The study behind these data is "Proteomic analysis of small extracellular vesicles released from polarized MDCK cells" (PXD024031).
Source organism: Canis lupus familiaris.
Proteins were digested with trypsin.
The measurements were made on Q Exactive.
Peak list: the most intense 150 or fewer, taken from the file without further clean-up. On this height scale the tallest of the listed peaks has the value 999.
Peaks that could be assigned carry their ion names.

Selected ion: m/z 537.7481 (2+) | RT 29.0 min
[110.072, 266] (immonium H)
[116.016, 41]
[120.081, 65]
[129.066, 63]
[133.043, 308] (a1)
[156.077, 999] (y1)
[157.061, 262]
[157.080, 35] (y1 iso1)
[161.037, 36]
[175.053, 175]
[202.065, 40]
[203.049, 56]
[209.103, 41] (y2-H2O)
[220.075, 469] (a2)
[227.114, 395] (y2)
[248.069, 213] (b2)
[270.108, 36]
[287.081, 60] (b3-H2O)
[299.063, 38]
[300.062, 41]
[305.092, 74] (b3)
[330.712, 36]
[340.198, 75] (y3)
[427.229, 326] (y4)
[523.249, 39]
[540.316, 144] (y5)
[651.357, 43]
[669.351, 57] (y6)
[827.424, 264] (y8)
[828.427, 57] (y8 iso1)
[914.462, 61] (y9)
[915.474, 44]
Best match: C[Carbamidomethyl]SGTELSLAH
Probability correct: 99%
PTMs: carbamidomethylation on C1 | Chemical formula: C43H71N13O17S | Precursor error: +0.5 ppm | Explained intensity: 79% | Backbone bonds with an ion: 9 of 9 | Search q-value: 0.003 | Specificity: one end was not made by the enzyme | Order not shown by the fragments: none